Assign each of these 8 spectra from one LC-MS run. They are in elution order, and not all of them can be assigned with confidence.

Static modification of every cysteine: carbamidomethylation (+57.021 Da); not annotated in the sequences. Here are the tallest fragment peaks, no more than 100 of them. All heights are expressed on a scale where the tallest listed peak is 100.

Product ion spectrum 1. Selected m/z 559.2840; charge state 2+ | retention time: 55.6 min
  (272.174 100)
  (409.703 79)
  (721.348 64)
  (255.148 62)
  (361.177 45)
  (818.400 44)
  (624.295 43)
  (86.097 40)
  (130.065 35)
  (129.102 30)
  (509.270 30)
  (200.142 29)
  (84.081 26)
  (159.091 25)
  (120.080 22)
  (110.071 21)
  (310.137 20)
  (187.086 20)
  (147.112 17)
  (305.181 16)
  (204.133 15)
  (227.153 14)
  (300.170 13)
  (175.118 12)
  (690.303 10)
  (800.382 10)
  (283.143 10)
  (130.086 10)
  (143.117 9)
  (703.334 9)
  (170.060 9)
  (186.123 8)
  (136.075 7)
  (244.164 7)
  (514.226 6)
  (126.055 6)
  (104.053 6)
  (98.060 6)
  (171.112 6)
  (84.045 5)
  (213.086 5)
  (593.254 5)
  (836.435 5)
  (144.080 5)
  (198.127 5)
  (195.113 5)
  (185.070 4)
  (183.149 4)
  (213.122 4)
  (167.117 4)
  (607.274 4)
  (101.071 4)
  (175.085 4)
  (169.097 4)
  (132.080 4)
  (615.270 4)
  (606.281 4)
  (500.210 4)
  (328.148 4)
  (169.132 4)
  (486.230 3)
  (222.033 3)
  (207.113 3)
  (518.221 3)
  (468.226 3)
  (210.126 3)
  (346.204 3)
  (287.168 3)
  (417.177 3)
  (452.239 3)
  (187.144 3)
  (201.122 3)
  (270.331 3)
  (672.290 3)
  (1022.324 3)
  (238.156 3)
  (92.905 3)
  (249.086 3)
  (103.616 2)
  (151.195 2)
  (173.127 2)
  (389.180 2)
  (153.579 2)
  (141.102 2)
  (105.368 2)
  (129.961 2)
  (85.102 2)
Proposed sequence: WLPPN[+0.9840]GFTGK
Confidence in the match: confident
Runners-up: n/a
Modified residues: deamidation on N5; Elemental formula: C54H76N12O14; Backbone bonds with an ion: 7 of 9; Observed mass: 1116.553 Da; Residues whose order the peaks leave open: W1-L2, G6-F7
Labelled peaks: 84.08 (imm. K-NH3), 86.10 (imm. L/I), 120.08 (imm. F), 129.10 (y_1-H2O), 130.09 (y_1-NH3), 147.11 (y_1), 159.09 (imm. W), 167.12 (int(PP-CO)), 186.12 (y_2-H2O), 195.11 (int(PP)), 204.13 (y_2), 213.09 (int(PN[+0.9840])), 272.17 (a_2), 287.17 (y_3-H2O), 300.17 (b_2), 305.18 (y_3), 310.14 (int(PPN[+0.9840])), 361.18 (y_7²⁺), 409.70 (y_8²⁺), 417.18 (int(PN[+0.9840]GF)), 509.27 (y_5), 514.23 (int(PPN[+0.9840]GF)), 518.22 (int(PN[+0.9840]GFT)), 606.28 (y_6-H2O), 607.27 (y_6-NH3), 615.27 (int(PPN[+0.9840]GFT)), 624.30 (y_6), 703.33 (y_7-H2O), 721.35 (y_7), 818.40 (y_8)

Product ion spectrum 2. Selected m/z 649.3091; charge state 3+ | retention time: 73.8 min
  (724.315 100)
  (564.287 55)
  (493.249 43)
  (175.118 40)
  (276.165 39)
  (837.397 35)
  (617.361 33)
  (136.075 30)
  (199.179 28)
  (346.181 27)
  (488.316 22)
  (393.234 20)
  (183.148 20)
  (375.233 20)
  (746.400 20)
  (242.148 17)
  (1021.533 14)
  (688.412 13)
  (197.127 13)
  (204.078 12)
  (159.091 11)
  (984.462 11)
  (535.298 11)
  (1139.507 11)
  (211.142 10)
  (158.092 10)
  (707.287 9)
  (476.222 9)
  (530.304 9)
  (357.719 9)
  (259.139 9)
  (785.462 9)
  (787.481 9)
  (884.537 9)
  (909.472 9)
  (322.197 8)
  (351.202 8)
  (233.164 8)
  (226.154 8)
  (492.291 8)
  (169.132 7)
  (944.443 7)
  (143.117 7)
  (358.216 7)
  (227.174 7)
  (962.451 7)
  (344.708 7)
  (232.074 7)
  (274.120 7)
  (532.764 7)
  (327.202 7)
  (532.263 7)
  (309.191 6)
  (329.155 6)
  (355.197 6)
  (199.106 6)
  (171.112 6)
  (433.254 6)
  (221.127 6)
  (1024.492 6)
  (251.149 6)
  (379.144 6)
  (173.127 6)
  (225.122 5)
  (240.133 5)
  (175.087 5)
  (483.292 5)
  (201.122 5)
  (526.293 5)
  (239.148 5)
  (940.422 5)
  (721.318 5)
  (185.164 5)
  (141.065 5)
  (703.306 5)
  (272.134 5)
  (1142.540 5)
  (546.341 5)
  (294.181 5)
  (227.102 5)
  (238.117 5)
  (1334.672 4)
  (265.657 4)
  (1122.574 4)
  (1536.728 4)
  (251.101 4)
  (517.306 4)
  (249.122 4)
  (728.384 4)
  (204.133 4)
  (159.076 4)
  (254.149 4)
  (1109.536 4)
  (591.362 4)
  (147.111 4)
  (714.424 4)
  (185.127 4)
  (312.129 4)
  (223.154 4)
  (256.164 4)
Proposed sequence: IQKFDGN[+0.9840]GTFLCAFGNR
Confidence in the match: probable
Runners-up: n/a
Modified residues: deamidation on N7; Elemental formula: C86H128N24O26S; Backbone bonds with an ion: 10 of 16; Observed mass: 1944.905 Da; Residues whose order the peaks leave open: I1-Q2, K3-F4, D5-N7, G8-T9, G15-N16
Labelled peaks: 158.09 (y_1-NH3), 175.12 (y_1), 225.12 (b_2-NH3), 242.15 (b_2), 272.13 (y_2-NH3), 329.16 (y_3-NH3), 346.18 (y_3), 379.14 (int(CAF)), 476.22 (y_4-NH3), 493.25 (y_4), 517.31 (b_4), 564.29 (y_5), 707.29 (y_6-NH3), 724.32 (y_6), 837.40 (y_7), 944.44 (b_9-H2O), 962.45 (b_9), 984.46 (y_8), 1142.54 (y_10)

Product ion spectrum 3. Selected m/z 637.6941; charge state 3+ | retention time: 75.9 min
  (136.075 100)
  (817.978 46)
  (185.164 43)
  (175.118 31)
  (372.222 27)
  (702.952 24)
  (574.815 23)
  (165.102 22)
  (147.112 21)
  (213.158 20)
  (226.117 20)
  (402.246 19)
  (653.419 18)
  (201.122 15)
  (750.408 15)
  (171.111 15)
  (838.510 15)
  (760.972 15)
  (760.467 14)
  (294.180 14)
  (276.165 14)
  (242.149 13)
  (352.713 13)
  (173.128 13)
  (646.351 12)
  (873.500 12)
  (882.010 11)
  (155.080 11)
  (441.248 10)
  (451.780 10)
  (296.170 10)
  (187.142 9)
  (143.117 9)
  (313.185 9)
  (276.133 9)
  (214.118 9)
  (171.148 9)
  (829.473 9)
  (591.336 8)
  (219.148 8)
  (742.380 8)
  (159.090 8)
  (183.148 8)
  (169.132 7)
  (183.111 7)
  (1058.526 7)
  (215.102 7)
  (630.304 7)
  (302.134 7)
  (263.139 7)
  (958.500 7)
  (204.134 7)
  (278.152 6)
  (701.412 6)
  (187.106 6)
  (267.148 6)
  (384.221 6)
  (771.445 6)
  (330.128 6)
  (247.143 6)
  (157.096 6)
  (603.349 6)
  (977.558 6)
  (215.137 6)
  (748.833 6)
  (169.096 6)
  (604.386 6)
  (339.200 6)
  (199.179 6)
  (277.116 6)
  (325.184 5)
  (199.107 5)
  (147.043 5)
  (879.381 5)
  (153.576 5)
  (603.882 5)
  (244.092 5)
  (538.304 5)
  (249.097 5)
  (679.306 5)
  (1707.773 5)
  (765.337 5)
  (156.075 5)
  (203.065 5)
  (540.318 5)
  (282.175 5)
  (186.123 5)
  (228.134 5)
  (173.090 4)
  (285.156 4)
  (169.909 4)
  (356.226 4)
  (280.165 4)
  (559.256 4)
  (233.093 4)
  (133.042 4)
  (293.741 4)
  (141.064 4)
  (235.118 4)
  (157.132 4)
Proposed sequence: FQDDVVVLRPLPALTAR at M+1
Confidence in the match: likely
Runners-up: FQ[+0.9840]DDVVVLRPLPALTAR (unlikely)
The extra dalton could be deamidation or an isotope peak.
Observed mass: 1910.060 Da (M+1 peak)
Labelled peaks (best match): 165.10 (y_3-H2O²⁺), 175.12 (y_1), 276.13 (b_2), 603.88 (y_11²⁺), 604.39 (y_11²⁺ 13C), 653.42 (y_12²⁺), 702.95 (y_13²⁺), 760.47 (y_14²⁺), 760.97 (y_14²⁺ 13C), 817.98 (y_15²⁺), 838.51 (y_8), 873.50 (y_16-NH3²⁺), 882.01 (y_16²⁺)

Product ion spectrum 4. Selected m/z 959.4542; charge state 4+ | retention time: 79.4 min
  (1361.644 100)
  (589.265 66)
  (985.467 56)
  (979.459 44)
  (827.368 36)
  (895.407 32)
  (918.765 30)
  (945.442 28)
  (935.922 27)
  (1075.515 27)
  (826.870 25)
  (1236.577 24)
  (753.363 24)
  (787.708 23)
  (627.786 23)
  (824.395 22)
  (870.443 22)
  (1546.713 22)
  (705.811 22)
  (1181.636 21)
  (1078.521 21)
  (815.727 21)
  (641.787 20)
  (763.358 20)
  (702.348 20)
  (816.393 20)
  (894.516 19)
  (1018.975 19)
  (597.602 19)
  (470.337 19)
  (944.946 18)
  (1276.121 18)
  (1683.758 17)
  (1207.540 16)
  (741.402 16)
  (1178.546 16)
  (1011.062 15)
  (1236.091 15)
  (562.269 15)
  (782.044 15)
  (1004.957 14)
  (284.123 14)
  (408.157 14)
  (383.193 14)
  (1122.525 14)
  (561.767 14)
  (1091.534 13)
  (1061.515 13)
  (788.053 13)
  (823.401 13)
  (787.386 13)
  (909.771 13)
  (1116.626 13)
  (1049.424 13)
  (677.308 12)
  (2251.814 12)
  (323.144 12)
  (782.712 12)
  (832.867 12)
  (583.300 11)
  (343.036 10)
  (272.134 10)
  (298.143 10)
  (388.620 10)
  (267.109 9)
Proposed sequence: RDWLAVEDHCAGIEHVFLHGQPGEVYNIGGGNER at M+3
Confidence in the match: confident
Runners-up: n/a
Modified residues: only the fixed ones; Elemental formula: C167H247N51O52S; Backbone bonds with an ion: 19 of 33; Observed mass: 3833.788 Da (M+3 peak); Residues whose order the peaks leave open: R1-D2, W3-V6, I13-E14, F17-L18, G20-Q21, P22-E24, G29-R34
Labelled peaks: 267.11 (int(EH)), 272.13 (b_2), 284.12 (int(PGE)), 323.14 (int(HGQ)), 383.19 (int(PGEV)), 561.77 (b_9²⁺), 562.27 (b_9²⁺ 13C), 589.27 (y_6), 641.79 (b_10²⁺), 677.31 (b_11²⁺), 702.35 (y_7), 705.81 (b_12²⁺), 741.40 (b_6), 816.39 (y_8), 824.40 (b_21³⁺), 826.87 (b_14²⁺), 827.37 (b_14²⁺ 13C), 870.44 (b_7), 895.41 (b_15²⁺), 918.77 (b_24³⁺), 935.92 (b_16-H2O²⁺), 944.95 (b_16²⁺), 945.44 (b_16²⁺ 13C), 979.46 (y_9), 985.47 (b_8), 1061.52 (y_10-NH3), 1078.52 (y_10), 1122.53 (b_9), 1236.09 (b_21²⁺), 1361.64 (y_13), 1546.71 (y_15), 1683.76 (y_16)

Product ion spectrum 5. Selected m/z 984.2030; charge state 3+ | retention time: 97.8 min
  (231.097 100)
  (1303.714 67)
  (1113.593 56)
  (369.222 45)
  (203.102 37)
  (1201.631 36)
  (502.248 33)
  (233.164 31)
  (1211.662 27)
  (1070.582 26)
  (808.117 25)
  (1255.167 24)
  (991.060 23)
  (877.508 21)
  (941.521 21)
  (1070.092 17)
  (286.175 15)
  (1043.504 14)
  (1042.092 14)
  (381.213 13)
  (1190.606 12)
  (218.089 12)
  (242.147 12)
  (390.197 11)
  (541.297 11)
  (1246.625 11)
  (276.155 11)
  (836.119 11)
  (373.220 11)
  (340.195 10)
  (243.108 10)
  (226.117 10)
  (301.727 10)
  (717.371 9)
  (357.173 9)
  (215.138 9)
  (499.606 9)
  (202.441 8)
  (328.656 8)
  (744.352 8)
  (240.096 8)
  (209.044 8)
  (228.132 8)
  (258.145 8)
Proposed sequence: TEIPSPVSGTVESISTVTGQVLLREPPR at M+1
Confidence in the match: probable
Runners-up: n/a
Modified residues: none; Elemental formula: C128H217N35O44; Backbone bonds with an ion: 9 of 27; Observed mass: 2949.587 Da (M+1 peak); Residues whose order the peaks leave open: T1-E2, P6-V7, G9-T10, E12-E25, P26-R28
Labelled peaks: 203.10 (a_2), 228.13 (int(QV)), 231.10 (b_2), 258.15 (int(GTV)), 369.22 (y_3), 381.21 (int(PSPV)), 541.30 (int(PVSGTV)), 941.52 (y_17²⁺), 991.06 (y_18²⁺), 1070.09 (y_20²⁺), 1113.59 (y_21²⁺), 1211.66 (y_23²⁺), 1255.17 (y_24²⁺), 1303.71 (y_25²⁺)

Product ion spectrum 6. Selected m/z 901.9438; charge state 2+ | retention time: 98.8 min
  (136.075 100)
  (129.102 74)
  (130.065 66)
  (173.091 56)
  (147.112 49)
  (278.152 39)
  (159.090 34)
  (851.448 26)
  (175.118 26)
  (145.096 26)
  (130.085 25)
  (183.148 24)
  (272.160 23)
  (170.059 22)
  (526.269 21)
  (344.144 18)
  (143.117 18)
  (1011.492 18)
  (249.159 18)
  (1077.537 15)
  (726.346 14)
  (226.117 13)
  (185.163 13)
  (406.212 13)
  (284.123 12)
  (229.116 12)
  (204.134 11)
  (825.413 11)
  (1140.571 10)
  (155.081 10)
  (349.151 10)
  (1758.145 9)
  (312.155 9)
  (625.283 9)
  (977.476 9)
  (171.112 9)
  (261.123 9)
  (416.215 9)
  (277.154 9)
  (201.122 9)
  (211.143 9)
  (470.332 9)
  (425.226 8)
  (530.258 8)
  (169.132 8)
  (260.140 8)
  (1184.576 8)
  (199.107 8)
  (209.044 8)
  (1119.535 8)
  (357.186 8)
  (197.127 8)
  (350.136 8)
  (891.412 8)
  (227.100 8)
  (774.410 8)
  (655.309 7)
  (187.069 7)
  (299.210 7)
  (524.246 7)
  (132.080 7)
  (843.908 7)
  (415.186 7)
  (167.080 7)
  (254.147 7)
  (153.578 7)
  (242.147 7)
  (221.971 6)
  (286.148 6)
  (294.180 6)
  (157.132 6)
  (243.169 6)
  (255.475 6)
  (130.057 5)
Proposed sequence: TAVEDFKWVAETFMK at M+1
Confidence in the match: confident
Runners-up: n/a
Modified residues: none; Elemental formula: C84H124N18O24S; Backbone bonds with an ion: 9 of 14; Observed mass: 1801.873 Da (M+1 peak); Residues whose order the peaks leave open: T1-A2, E4-K7, T12-F13
Labelled peaks: 129.10 (y_1-H2O), 130.09 (y_1-NH3), 145.10 (a_2), 147.11 (y_1), 155.08 (b_2-H2O), 159.09 (imm. W), 173.09 (b_2), 254.15 (b_3-H2O), 260.14 (y_2-H2O), 261.12 (y_2-NH3), 272.16 (b_3), 278.15 (y_2), 344.14 (int(VED)), 526.27 (y_4), 530.26 (b_9-NH3²⁺), 655.31 (y_5), 726.35 (y_6), 825.41 (y_7), 977.48 (b_8), 1011.49 (y_8)

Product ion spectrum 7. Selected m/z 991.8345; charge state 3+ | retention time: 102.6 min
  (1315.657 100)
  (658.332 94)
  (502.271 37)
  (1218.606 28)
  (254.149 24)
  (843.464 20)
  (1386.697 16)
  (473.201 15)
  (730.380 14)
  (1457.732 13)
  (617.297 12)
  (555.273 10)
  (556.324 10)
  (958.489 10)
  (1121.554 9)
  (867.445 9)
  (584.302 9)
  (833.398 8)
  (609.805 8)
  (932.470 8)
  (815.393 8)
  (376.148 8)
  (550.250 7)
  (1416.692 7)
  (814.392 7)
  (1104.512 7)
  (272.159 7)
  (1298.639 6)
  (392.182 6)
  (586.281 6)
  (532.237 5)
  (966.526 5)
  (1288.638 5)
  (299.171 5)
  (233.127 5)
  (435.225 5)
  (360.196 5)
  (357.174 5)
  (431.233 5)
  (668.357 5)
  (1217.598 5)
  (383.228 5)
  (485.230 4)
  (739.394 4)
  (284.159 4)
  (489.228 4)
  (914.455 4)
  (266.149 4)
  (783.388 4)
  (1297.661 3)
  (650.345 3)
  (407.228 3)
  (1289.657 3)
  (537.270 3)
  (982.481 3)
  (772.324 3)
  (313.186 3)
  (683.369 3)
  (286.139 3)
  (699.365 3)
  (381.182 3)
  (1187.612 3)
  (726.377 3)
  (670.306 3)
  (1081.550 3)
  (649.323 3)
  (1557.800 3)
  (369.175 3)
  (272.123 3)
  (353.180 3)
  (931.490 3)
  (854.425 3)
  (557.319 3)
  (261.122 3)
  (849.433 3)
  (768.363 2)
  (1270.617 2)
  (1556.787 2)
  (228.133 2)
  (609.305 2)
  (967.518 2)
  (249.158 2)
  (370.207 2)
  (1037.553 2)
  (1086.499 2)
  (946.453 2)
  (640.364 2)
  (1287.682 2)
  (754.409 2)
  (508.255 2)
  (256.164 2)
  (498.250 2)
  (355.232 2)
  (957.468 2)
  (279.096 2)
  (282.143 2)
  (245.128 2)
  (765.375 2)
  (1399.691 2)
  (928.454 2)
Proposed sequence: GTLYDPSVVGDIAQVAAPPYDIIDAAGQR at M+1
Confidence in the match: confident
Runners-up: n/a
Modified residues: none; Elemental formula: C132H206N34O44; Backbone bonds with an ion: 21 of 28; Observed mass: 2972.482 Da (M+1 peak); Residues whose order the peaks leave open: G1-L3, P6-V8, G10-D11, G27-R29
Labelled peaks: 228.13 (int(QV)), 233.13 (int(PY-CO)), 254.15 (b_3-H2O), 256.16 (int(VVG)), 261.12 (int(PY)), 266.15 (int(APP)), 272.12 (int(VGD)), 272.16 (b_3), 279.10 (int(YD)), 284.16 (int(PSV)), 286.14 (int(GDI)), 299.17 (int(AQV)), 313.19 (int(IAQ)), 357.17 (int(GDIA)), 360.20 (y_3), 370.21 (int(AQVA)), 376.15 (int(YDP)), 383.23 (int(PSVV)), 392.18 (int(LYD)), 407.23 (a_4), 431.23 (y_4), 435.23 (b_4), 473.20 (int(PPYD)), 489.23 (int(LYDP)), 502.27 (y_5), 532.24 (b_5-H2O), 550.25 (b_5), 555.27 (int(PSVVGD)), 586.28 (int(PPYDI)), 609.81 (y_11²⁺), 617.30 (y_6), 649.32 (y_12-H2O²⁺), 658.33 (y_12²⁺), 699.37 (int(PPYDII)), 730.38 (y_7), 815.39 (b_8-H2O), 833.40 (b_8), 843.46 (y_8), 914.46 (b_9-H2O), 932.47 (b_9), 958.49 (y_9), 1086.50 (b_11-H2O), 1104.51 (b_11), 1121.55 (y_10), 1217.60 (b_12), 1218.61 (y_11), 1270.62 (b_13-H2O), 1288.64 (b_13), 1298.64 (y_12-NH3), 1315.66 (y_12), 1386.70 (y_13), 1416.69 (b_14), 1457.73 (y_14), 1556.79 (y_15), 1557.80 (y_15 13C)

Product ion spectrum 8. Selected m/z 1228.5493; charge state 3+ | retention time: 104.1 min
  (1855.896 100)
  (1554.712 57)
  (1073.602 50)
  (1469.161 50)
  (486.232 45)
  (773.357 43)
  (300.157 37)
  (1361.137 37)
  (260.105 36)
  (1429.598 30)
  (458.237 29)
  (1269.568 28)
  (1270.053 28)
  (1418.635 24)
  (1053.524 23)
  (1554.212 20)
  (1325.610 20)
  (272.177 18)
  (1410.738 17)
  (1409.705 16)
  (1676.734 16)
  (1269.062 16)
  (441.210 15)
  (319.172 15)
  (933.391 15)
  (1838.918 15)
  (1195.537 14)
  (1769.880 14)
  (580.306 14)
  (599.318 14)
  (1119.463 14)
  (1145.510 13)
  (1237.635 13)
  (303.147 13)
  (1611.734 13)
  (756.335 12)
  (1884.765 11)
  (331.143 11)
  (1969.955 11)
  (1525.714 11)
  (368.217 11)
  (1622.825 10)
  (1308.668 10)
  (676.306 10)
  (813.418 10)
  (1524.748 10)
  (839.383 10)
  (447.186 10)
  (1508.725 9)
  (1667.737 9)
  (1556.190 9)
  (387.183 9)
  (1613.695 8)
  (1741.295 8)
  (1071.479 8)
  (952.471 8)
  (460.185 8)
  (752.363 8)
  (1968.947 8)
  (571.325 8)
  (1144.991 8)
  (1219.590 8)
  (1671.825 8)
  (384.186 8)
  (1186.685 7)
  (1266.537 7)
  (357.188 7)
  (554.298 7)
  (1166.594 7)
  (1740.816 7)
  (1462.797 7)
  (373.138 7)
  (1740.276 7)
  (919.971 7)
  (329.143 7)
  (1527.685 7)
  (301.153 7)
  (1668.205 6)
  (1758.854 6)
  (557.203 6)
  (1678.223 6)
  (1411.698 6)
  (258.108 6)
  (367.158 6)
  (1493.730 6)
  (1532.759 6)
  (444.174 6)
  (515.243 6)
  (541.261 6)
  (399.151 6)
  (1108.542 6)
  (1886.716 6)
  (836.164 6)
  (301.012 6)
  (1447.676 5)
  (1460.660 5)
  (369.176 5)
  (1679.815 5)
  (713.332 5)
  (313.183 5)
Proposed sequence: MAGAEDGITDALFTFTRPVSGDYFWCPPMESGR at M+2
Confidence in the match: confident
Runners-up: n/a
Modified residues: only the fixed ones; Elemental formula: C163H237N41O51S3; Backbone bonds with an ion: 20 of 32; Observed mass: 3682.626 Da (M+2 peak); Residues whose order the peaks leave open: M1-A2, T14-F15, T16-D22, P28-E30, S31-R33
Labelled peaks: 258.11 (int(GAE)), 260.11 (b_3), 300.16 (int(DAL)), 303.15 (a_4), 319.17 (y_3), 329.14 (int(AGAE)), 331.14 (b_4), 387.18 (y_7²⁺), 460.19 (b_5), 557.20 (b_6-H2O), 676.31 (y_6), 756.34 (y_7-NH3), 773.36 (y_7), 933.39 (y_8), 1071.48 (y_18²⁺), 1119.46 (y_9), 1145.51 (b_12), 1195.54 (y_20²⁺), 1266.54 (y_10), 1269.06 (y_21²⁺), 1269.57 (y_21²⁺ 13C), 1325.61 (y_22²⁺), 1361.14 (y_23²⁺), 1418.64 (y_24²⁺), 1429.60 (y_11), 1460.66 (y_25-NH3²⁺), 1469.16 (y_25²⁺), 1525.71 (y_26²⁺), 1554.21 (y_27²⁺), 1554.71 (y_27²⁺ 13C), 1611.73 (y_28²⁺), 1667.74 (y_29-NH3²⁺), 1740.28 (y_31²⁺)

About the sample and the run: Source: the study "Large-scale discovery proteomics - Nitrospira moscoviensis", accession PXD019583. The specimen is from Nitrospira moscoviensis. Experimental condition: run type: fraction series; strain: M-1; genome: NZ_CP011801.1; material: cells; medium: NOB mineral salts medium with nitrite; setting: membrane bioreactor, steady state; extract: soluble protein fraction, high pH reversed-phase fractionated; fraction: high pH fraction 6. Digestion protease: trypsin. Instrument of acquisition: Q Exactive.